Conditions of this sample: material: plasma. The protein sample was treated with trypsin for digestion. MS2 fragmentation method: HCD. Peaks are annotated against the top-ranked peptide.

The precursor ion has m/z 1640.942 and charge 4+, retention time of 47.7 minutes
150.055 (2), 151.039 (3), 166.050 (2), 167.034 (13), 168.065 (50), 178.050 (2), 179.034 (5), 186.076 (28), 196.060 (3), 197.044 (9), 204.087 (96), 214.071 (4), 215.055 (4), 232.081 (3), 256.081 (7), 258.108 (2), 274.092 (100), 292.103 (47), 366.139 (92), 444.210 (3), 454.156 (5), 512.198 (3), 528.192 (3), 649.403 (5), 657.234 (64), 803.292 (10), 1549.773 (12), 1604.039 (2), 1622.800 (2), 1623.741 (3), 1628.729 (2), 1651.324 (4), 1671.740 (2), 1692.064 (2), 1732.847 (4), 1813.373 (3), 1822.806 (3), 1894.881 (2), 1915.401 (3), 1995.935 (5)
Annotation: -
Possible identities: unknown
Observed mass: 6559.739 Da